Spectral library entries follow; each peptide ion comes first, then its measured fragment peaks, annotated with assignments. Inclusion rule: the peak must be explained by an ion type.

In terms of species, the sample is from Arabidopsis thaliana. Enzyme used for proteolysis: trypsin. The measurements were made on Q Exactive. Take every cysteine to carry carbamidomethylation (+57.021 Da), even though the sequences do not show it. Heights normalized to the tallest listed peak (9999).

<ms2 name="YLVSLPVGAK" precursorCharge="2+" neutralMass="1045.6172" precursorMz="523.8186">
<x>129.103 130.087 136.076 147.114 159.114 169.135 185.166 187.109 197.129 201.125 213.160 218.151 249.161 254.151 275.172 277.156 325.189 374.242 376.228 471.295 584.382 671.412 752.471 770.482 883.563</x>
<ab>1011 560 9999 859 142 1082 687 360 865 790 180 147 9350 616 1780 3371 1106 337 174 7031 969 4404 162 6581 821</ab>
<ion>"y(1)-H2O" "y(1)-NH3" "immonium Y" "y(1)" "internal VS-CO" "internal PV-CO" "internal LV-CO" "internal VS" "internal PV" "y(2)-NH3" "internal LV" "y(2)" "a(2)" "internal PVG" "y(3)" "b(2)" "internal PVGA" "y(4)" "b(3)" "y(5)" "y(6)" "y(7)" "y(8)-H2O" "y(8)" "y(9)"</ion>
</ms2>
ID confidence: 0.99

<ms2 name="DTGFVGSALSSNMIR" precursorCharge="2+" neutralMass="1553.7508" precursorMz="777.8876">
<x>120.082 157.134 173.130 175.120 177.103 185.129 189.088 199.072 201.124 205.098 217.083 256.094 274.105 306.147 393.179 403.163 421.173 520.245 620.323 707.354 820.437 891.483 978.507 1017.511 1035.532 1116.579 1134.599 1338.691 1339.699</x>
<ab>2724 197 178 1284 884 163 469 970 155 523 1088 3042 2406 284 2304 185 1732 293 1043 2571 2342 1711 1999 713 9999 176 3818 180 227</ab>
<ion>"immonium F" "internal AL-CO" "internal LS-CO" "y(1)" "internal GF-CO" "internal AL" "a(2)" "b(2)-H2O" "internal LS" "internal GF" "b(2)" "b(3)-H2O" "b(3)" "internal TGF" "a(4)" "b(4)-H2O" "b(4)" "b(5)" "y(5)" "y(6)" "y(7)" "y(8)" "y(9)" "y(10)-H2O" "y(10)" "y(11)-H2O" "y(11)" "y(13)" "y(13) M+1"</ion>
</ms2>
ID confidence: 0.99